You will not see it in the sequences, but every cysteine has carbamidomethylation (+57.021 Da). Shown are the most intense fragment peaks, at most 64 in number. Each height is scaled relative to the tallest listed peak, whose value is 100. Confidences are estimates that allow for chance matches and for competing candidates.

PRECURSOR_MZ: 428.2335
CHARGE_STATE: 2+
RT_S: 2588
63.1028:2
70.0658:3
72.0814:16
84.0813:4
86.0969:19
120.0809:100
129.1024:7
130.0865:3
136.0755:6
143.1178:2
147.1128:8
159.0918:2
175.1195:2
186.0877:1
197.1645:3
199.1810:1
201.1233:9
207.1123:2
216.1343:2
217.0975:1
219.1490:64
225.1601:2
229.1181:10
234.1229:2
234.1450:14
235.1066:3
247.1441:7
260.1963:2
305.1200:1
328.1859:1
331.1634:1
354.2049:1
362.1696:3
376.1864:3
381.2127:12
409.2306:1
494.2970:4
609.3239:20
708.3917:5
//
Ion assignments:
m/z 72.0814: V immonium
m/z 84.0813: K-NH3 immonium
m/z 86.0969: L/I immonium
m/z 120.0809: F immonium
m/z 129.1024: y1-H2O
m/z 130.0865: y1-NH3
m/z 147.1128: y1
m/z 201.1233: int(DI-CO)
m/z 207.1123: int(FS-CO)
m/z 216.1343: y2-H2O
m/z 217.0975: int(FS-H2O)
m/z 219.1490: a2
m/z 229.1181: int(DI)
m/z 234.1450: y2
m/z 235.1066: int(FS)
m/z 247.1441: b2
m/z 328.1859: int(VDI)
m/z 362.1696: b3
m/z 376.1864: int(DIF)
m/z 381.2127: y3
m/z 494.2970: y4
m/z 609.3239: y5
m/z 708.3917: y6
Proposed peptide: FVDIFSK
Probability correct: 99%
PTMs: none; Precursor mass error: -1.6 ppm; Share of listed intensity explained: 91%; Backbone bonds with an ion: 6 of 6; Species: Psylliodes chrysocephalus; Observed mass: 854.452 Da

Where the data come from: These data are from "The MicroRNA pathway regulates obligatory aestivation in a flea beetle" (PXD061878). The sample was sourced from Psylliodes chrysocephalus. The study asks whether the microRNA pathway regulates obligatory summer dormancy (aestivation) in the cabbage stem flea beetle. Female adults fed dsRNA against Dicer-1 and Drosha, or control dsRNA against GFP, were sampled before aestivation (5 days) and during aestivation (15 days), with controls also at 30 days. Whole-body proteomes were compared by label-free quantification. Digestion enzyme: trypsin. Fragmentation by HCD; spectra measured on Q Exactive.